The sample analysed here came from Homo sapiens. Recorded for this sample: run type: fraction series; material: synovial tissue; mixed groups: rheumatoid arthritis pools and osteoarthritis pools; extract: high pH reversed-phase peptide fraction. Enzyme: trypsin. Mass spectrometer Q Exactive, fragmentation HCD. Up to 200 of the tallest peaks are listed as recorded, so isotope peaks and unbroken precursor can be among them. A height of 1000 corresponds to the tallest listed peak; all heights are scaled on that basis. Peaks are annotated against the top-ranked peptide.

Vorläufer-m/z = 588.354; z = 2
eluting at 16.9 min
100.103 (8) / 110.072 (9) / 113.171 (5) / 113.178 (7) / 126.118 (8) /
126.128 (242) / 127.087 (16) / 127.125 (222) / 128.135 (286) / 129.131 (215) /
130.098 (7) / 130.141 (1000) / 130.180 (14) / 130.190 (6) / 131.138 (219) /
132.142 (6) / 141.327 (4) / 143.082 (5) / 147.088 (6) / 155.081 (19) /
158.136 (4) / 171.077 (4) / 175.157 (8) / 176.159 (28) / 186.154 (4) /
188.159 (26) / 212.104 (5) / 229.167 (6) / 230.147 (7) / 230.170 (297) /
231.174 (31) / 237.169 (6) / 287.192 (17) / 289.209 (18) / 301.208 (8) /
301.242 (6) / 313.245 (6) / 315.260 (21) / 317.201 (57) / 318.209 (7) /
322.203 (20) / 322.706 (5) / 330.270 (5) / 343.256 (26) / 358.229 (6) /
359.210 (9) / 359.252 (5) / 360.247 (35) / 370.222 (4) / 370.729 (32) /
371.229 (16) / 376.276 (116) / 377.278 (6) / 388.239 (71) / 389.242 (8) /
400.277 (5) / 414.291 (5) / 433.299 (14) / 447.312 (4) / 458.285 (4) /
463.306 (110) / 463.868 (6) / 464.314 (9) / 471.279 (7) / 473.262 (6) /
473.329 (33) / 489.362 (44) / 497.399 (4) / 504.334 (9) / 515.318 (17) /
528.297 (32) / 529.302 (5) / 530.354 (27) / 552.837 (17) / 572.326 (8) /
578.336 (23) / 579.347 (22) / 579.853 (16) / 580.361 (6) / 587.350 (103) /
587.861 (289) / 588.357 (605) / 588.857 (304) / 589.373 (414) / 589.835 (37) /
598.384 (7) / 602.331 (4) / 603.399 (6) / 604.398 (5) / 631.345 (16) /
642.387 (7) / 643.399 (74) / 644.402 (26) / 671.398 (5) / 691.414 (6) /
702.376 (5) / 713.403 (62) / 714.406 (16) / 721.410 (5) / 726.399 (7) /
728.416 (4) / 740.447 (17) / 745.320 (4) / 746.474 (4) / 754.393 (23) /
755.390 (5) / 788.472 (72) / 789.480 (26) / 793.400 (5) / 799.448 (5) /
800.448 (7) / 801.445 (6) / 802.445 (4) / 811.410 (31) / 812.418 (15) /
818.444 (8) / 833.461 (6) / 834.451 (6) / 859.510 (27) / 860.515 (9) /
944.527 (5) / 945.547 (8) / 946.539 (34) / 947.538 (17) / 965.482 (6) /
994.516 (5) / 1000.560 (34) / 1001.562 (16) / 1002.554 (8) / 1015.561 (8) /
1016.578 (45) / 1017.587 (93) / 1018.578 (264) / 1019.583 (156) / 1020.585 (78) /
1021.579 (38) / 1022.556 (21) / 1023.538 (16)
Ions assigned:
376.276 → y(1) +K[TMT6plex]
463.306 → y(2) +S
578.336 → y(3) +D
691.414 → y(4) +L
788.472 → y(5) +P
859.510 → y(6) +A
317.201 → b(1) +[TMT6plex]-S
388.239 → b(2) +A
598.384 → b(4) +PL
713.403 → b(5) +D
359.252 → y(1)-NH3
289.209 → a(1)
360.247 → a(2)
579.347 → precursor-H2O^2+
588.357 → precursor^2+
230.170 → cleaved tag
126.118 → reporter
126.128 → reporter
127.125 → reporter
128.135 → reporter
129.131 → reporter
130.141 → reporter
131.138 → reporter
132.142 → reporter M+1
231.174 → cleaved tag M+1
377.278 → y(1) M+1
389.242 → b(2) M+1
464.314 → y(2) M+1
579.853 → precursor-H2O^2+ M+1
588.857 → precursor^2+ M+1
714.406 → b(5) M+1
789.480 → y(5) M+1
860.515 → y(6) M+1
Peptide candidates:
- [TMT6plex]-SAPLDSK[TMT6plex] [99%]
Mods: a TMT 6/10/11-plex tag on the N-terminus and a TMT 6/10/11-plex tag on K7 | Backbone bonds with an ion: 6 of 6 | Protein's organism: Homo sapiens | Measured neutral mass: 1174.693 Da | Residues whose order the peaks leave open: none